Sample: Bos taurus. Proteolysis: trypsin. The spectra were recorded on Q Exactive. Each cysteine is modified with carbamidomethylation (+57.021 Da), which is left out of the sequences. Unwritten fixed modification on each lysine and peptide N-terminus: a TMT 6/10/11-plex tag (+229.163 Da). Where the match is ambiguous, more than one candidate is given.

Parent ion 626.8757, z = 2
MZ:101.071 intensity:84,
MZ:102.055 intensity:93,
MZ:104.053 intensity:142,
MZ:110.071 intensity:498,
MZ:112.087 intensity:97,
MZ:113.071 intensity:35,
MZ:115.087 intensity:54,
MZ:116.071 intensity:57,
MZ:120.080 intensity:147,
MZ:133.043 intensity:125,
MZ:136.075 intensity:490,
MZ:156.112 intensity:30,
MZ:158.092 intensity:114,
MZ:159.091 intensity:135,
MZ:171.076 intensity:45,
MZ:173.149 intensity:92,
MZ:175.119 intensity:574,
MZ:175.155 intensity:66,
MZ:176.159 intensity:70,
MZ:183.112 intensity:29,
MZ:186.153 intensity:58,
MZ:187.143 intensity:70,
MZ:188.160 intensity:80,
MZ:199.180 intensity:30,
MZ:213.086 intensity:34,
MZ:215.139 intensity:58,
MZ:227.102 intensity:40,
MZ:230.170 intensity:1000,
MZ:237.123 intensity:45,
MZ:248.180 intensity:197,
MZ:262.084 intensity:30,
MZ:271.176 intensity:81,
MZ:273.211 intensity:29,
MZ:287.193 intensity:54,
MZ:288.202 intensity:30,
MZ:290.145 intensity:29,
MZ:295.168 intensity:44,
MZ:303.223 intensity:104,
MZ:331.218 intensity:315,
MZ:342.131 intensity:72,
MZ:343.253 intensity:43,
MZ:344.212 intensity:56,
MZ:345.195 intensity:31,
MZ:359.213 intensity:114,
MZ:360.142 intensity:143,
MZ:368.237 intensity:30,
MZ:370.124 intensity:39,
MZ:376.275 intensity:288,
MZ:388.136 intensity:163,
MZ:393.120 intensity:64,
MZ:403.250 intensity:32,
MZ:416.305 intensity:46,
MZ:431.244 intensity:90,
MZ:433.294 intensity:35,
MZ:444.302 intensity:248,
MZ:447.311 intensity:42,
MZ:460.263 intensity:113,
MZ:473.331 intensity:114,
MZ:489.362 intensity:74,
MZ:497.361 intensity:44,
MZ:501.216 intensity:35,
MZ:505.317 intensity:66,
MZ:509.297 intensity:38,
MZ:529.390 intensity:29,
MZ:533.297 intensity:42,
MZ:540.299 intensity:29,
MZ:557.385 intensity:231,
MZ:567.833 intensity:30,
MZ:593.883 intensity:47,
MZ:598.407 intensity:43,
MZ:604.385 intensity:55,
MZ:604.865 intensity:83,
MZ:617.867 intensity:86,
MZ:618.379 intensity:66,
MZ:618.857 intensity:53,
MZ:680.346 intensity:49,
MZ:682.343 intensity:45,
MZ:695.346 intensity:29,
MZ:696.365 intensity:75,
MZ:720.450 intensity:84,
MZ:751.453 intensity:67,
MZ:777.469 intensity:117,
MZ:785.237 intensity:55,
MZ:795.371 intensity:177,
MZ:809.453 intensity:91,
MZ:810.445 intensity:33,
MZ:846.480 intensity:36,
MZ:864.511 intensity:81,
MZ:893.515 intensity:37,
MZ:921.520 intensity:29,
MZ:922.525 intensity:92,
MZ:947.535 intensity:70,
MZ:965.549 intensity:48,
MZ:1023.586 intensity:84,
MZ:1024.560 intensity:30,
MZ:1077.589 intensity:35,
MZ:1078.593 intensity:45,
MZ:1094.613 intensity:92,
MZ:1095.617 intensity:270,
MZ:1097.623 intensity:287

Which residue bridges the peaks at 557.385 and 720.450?
The difference is 163.065, which corresponds to tyrosine (Y), residue mass 163.063.

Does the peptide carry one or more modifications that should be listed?
None.

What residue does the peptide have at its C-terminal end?
That is arginine (R).

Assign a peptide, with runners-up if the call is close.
{"TIIYGSTIR": "high, 99%"}

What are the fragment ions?
175.12: y1 | 288.20: y2 | 533.30: y5 | 696.37: y6 | 809.45: y7 | 922.53: y8 | 331.22: b1 | 444.30: b2 | 557.39: b3 | 720.45: b4 | 777.47: b5 | 864.51: b6 | 965.55: b7 | 158.09: y1-NH3 | 271.18: y2-NH3 | 846.48: b6-H2O | 947.54: b7-H2O | 303.22: a1 | 416.31: a2 | 529.39: a3 | 617.87: prec-H2O^2 | 112.09: immonium R-NH3 | 136.08: immonium Y | 230.17: cleaved tag

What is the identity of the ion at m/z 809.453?
The identity of the m/z 809.453 peak is y7: the last 7 residues (IYGSTIR), charge 1+.

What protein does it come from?
Ig lamda chain variable region (A0A6B9SBP8), residues 49 to 57.

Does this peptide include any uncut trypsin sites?
Missed sites: 0.

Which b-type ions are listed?
b1, b2, b3, b4, b5, b6 and b7.